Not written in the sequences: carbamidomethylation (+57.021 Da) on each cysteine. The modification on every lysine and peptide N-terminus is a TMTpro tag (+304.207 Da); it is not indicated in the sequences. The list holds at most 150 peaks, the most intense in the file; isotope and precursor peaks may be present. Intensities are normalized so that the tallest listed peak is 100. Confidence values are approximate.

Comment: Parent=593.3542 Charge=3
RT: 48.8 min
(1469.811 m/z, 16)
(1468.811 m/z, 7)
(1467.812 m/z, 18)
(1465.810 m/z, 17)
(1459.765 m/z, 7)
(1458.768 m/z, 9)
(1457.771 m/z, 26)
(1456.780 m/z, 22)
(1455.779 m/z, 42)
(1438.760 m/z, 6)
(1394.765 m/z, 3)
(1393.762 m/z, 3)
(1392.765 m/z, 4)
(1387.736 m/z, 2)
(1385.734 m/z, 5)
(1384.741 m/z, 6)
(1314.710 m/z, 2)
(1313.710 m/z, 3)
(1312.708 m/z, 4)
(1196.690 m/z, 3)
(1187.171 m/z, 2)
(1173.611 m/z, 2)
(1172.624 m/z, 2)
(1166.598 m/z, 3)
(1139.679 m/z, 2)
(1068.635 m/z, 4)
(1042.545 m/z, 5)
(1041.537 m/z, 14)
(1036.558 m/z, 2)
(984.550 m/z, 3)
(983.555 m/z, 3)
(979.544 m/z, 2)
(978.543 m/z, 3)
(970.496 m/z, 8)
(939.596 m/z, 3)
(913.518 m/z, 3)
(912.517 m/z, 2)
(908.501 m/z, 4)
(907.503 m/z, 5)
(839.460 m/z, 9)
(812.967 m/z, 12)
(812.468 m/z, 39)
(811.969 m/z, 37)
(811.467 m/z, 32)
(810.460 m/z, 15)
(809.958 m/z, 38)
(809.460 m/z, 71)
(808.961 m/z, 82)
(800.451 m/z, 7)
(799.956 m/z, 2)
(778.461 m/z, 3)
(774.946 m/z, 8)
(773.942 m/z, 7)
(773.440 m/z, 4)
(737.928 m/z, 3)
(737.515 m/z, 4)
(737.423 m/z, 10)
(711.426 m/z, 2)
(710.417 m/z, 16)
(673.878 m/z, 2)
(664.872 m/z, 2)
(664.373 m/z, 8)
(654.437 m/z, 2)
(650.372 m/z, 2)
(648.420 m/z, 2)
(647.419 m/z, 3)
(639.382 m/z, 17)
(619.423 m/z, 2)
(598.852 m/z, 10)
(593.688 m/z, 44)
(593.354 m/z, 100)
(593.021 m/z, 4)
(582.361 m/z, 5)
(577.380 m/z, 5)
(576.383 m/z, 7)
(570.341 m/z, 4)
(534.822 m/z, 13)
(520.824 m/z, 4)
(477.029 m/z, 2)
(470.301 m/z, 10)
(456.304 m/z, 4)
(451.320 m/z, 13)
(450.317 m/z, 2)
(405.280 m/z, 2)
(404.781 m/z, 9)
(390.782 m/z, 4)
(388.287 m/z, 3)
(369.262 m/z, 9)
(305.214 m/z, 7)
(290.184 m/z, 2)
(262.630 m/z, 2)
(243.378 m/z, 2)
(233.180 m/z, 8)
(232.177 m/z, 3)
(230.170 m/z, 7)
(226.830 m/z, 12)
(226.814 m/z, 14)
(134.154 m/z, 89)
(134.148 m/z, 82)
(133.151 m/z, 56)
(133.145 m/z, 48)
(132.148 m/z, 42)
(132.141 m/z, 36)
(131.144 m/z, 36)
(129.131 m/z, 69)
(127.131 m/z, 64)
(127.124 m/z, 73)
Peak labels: y1 +K at 451.320, y2 +M at 582.361, y3 +G at 639.382, y4 +A at 710.417, y5 +E at 839.460, y6 +M at 970.496, y7 +A at 1041.537, b1 +K at 737.515, b1(2+) at 369.262, b2(2+) +A at 404.781, b3 +M at 939.596, b3(2+) at 470.301, b4 +E at 1068.635, b4(2+) at 534.822, b5 +A at 1139.679, b5(2+) at 570.341, b6 +G at 1196.690, b6(2+) at 598.852, b7(2+) +M at 664.373, p(3+) at 593.354, whole tag at 305.214, reporter ion at 127.124, reporter ion at 127.131, reporter ion at 129.131, reporter ion at 131.144, reporter ion at 132.141, reporter ion at 132.148, reporter ion at 133.145, reporter ion at 133.151, reporter ion at 134.148, reporter ion at 134.154, b2(2+) isotope at 405.280, p(3+) isotope at 593.688, b7(2+) isotope at 664.872, y4 isotope at 711.426, y7 isotope at 1042.545
ID: KAMEAGMK (99%)
Formula: C59[13C]21H139N13[15N]6O20S2
Calculated monoisotopic mass: 1777.0412 Da
Share of listed intensity explained: 56%
Protein match: Small ribosomal subunit protein uS11 (rpsK, Q6MJ34)
Location: 74-81
Stretches of unproven order: none

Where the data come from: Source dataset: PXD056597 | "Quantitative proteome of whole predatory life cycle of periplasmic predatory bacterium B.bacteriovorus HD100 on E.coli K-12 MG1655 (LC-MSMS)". This one is from Bdellovibrio bacteriovorus HD100. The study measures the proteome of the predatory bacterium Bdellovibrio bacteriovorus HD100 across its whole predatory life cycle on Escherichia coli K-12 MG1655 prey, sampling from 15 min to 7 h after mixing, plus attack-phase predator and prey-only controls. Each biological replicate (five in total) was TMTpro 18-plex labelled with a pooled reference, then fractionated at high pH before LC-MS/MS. Conditions of this sample: strain: HD100 and K-12 MG1655; material: cell pellet; genotype: wild type; medium: Ca/HEPES buffer. Digestion protease: trypsin. MS/MS acquired on Orbitrap Fusion Lumos.